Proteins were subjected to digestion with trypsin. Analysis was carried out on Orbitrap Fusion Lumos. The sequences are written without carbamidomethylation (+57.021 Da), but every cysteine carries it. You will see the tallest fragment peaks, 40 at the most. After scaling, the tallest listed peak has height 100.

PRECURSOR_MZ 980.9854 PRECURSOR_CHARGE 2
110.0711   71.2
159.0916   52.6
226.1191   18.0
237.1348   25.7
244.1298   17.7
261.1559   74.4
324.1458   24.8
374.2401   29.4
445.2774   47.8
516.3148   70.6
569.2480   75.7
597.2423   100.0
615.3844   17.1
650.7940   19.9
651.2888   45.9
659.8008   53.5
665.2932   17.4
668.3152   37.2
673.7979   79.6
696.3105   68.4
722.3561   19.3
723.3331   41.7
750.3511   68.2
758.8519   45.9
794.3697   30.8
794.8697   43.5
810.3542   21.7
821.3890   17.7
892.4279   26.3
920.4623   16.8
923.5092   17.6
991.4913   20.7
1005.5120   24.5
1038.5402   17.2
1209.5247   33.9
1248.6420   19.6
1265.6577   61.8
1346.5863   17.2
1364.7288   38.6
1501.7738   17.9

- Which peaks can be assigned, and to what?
  261.1559 is y2, 374.2401 is y3, 445.2774 is y4, 516.3148 is y5, 615.3844 is y6, 923.5092 is y9, 1038.5402 is y10, 1265.6577 is y12, 1364.7288 is y13, 597.2423 is b5, 696.3105 is b6, 810.3542 is b7, 1209.5247 is b11, 1346.5863 is b12, 673.7979 is b12²⁺, 723.3331 is b13²⁺, 758.8519 is b14²⁺, 794.3697 is b15²⁺, 244.1298 is y2-NH3, 1248.6420 is y12-NH3, 569.2480 is a5, 668.3152 is a6, 237.1348 is internal HV, 324.1458 is internal WH, 110.0711 is H immonium, 159.0916 is W immonium, 794.8697 is b15²⁺ 13C

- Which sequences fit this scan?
  1) GTDWHVNLDNGHVAAINK (99%)

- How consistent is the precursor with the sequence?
  The error is +0.6 ppm relative to the theoretical m/z of 980.9848.